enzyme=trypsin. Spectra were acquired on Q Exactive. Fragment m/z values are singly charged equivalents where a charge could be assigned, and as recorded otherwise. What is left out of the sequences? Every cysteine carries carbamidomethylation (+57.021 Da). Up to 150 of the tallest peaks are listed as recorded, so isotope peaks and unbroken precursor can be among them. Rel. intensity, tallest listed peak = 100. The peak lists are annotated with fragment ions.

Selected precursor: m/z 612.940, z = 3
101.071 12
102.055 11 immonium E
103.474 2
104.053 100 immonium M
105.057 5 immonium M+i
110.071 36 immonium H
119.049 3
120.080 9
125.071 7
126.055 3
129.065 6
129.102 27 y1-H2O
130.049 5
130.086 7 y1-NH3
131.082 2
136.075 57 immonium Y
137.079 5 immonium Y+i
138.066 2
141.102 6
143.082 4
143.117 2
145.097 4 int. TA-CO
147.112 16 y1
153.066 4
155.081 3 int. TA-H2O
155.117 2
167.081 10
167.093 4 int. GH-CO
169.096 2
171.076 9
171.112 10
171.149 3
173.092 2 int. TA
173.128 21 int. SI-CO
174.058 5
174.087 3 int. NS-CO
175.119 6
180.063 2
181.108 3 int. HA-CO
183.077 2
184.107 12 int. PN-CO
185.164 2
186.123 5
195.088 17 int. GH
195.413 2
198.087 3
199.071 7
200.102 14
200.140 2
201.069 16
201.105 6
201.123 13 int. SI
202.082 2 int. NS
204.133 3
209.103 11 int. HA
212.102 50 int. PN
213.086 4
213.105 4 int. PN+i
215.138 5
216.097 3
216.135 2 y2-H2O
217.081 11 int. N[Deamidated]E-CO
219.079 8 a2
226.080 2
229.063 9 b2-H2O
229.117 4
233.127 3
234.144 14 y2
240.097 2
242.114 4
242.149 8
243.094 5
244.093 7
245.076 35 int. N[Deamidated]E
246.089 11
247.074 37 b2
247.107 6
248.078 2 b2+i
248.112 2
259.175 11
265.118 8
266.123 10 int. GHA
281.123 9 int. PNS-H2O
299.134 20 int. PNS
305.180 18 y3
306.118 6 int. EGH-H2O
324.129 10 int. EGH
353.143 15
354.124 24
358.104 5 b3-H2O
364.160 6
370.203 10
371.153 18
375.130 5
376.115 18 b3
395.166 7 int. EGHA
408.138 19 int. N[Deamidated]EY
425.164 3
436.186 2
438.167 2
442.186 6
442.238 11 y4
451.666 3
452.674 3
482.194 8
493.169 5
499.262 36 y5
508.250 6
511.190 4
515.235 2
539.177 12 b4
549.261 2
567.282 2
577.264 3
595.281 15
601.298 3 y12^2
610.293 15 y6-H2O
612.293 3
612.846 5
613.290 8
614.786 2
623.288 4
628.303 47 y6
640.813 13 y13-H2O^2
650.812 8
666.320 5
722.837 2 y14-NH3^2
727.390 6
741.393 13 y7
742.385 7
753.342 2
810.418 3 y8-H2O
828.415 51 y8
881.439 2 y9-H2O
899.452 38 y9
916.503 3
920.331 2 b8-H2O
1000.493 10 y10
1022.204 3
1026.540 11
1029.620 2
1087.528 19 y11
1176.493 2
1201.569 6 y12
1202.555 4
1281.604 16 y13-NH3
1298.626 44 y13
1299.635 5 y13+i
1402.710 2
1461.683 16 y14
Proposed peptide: MN[Deamidated]EYPNSTASIEGHASK
Posterior probability: 0.95
Mods: deamidation on N2
Share of listed intensity explained: 68%
Bonds covered: 15 of 16
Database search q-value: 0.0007
Observed mass: 1835.798 Da
Residues whose order the peaks leave open: M1-N2